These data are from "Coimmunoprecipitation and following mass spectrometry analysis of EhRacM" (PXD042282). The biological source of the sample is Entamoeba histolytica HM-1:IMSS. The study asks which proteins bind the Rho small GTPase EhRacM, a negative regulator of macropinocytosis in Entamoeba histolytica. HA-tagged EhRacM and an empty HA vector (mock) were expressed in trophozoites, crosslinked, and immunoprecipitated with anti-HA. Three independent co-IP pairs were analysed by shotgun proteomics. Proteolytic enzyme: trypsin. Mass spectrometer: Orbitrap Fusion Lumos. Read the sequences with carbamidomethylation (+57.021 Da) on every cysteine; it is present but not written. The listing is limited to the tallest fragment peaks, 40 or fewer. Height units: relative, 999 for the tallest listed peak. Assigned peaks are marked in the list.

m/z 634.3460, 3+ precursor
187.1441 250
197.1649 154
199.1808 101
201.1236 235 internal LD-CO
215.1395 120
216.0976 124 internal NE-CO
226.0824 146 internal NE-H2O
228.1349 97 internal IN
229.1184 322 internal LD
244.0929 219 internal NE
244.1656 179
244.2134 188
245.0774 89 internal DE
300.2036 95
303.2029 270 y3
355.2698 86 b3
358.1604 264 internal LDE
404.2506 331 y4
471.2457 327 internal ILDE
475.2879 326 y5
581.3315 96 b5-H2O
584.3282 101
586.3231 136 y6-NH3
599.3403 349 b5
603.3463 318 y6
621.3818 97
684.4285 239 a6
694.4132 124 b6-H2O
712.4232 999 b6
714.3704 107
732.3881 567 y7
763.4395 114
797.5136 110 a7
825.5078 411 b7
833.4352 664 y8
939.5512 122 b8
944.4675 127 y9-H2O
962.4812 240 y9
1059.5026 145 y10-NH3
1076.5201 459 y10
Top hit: KILDELINETEQATGVK (99%)
Modified residues: none
Elemental formula: C82H141N21O30
Theoretical neutral mass: 1900.0153 Da
Precursor error: +0.4 ppm
From protein: Ras GTPase activating protein, putative (EHI_035800, C4LY07)
Order taken from the database: K1-L3, D4-E5, G15-K17